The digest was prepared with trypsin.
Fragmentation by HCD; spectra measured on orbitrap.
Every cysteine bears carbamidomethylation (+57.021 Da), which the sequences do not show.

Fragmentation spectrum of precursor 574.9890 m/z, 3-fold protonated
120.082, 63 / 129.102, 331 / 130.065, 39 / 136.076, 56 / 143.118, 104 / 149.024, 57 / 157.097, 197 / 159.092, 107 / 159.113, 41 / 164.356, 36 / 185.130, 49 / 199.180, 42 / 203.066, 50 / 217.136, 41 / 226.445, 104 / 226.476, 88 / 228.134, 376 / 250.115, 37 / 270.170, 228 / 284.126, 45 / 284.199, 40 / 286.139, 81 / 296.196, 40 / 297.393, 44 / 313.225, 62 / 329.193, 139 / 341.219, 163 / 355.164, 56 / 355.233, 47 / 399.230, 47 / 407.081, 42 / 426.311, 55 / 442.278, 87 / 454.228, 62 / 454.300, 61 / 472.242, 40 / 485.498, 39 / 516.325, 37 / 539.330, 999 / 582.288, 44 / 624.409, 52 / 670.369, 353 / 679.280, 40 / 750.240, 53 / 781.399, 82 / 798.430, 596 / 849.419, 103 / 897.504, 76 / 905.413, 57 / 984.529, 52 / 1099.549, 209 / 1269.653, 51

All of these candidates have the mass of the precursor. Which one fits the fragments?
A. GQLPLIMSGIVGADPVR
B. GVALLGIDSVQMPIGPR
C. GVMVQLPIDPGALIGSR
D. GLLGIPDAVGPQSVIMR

Answer: B
Ion matches (b and y): 1 for A, 15 for B, 1 for C and 4 for D.

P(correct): 0.99
Marked peaks:
mz,ion
329.19,y3 +GPR
442.28,y4 +I
539.33,y5 +P
270.17,y5++
670.37,y6 +M
798.43,y7 +Q
897.50,y8 +V
984.53,y9 +S
1099.55,y10 +D
1269.65,y12 +GI
157.10,b2 +GV
228.13,b3 +A
341.22,b4 +L
454.30,b5 +L
624.41,b7 +GI
781.40,y7-NH3
129.10,a2
313.23,a4
426.31,a5
185.13,int. AL
203.07,int. DS
284.20,int. VAL
286.14,int. GID
355.23,int. ALLG